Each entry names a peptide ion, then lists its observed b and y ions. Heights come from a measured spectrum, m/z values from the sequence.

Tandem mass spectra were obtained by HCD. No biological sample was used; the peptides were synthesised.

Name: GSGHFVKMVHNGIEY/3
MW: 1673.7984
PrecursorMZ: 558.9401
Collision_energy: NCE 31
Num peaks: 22
145.061 1 b2
182.081 100 y1
339.141 13 b4
357.190 1 b7++
422.710 1 b8++
472.245 1 b9++
486.210 13 b5
540.774 9 b10++
545.771 1 y9++
585.278 13 b6
597.795 9 b11++
626.306 51 b12++
668.840 26 y11++
682.848 38 b13++
713.373 1 b7
732.331 1 y6
747.370 36 b14++
765.880 1 y13++
844.413 2 b8
943.482 3 b9
1080.541 2 b10
1090.535 1 y9

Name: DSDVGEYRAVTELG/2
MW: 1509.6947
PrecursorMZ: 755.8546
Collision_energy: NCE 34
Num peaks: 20
189.123 41 y2
203.066 21 b2
318.093 100 b3
318.166 3 y3
417.162 10 b4
419.214 3 y4
461.699 1 b8++
474.183 5 b5
497.217 2 b9++
597.275 1 b11++
603.226 5 b6
745.420 8 y7
908.484 27 y8
922.390 10 b8
993.427 18 b9
1037.526 9 y9
1092.496 22 b10
1094.548 81 y10
1308.643 4 y12
1322.586 49 b12

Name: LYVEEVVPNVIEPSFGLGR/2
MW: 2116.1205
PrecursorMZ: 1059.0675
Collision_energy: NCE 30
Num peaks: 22
175.119 1 y1
232.140 1 y2
277.155 11 b2
376.223 8 b3
402.246 2 y4
488.267 1 y9++
505.266 6 b4
549.314 1 y5
634.308 14 b5
643.349 2 y12++
733.377 41 b6
733.399 41 y7
832.445 6 b7
862.442 8 y8
975.526 7 y9
1074.594 2 y10
1188.637 3 y11
1285.690 100 y12
1384.736 16 b12
1384.758 16 y13
1483.827 5 y14
1612.869 2 y15